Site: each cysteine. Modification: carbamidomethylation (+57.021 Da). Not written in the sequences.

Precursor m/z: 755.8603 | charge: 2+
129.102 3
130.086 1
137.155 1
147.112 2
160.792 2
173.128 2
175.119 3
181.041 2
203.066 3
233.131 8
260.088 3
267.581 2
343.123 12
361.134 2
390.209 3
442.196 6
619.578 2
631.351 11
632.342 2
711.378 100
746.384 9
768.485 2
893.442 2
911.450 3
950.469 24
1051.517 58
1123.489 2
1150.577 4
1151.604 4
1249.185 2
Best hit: SDGTVTGFDQLTNR (0.99)
Formula: C62H99N19O25
Theoretical neutral mass: 1509.7059 Da
Precursor mass error: +0.1 ppm
Cleavages seen: 10 of 13
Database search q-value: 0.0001
Observed mass: 1509.706 Da
Peak identities: y(1) = 175.119; b(2) = 203.066; b(3) = 260.088; b(4)-H2O = 343.123; b(4) = 361.134; y(3) = 390.209; b(5)-H2O = 442.196; y(5) = 631.351; y(6) = 746.384; y(7) = 893.442; y(8) = 950.469; y(9) = 1051.517; y(10) = 1150.577

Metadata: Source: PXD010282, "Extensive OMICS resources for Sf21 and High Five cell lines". The study's record names Spodoptera frugiperda and Trichoplusia ni. The sample: strain: High Five; material: cells; extract: tryptic peptides, high pH reversed-phase prefractionated; method: MaxQuant Andromeda peak list, HCD FTMS. Digested with trypsin. The peak lists were processed by MaxQuant, which moves fragments of known charge to their 1+ m/z.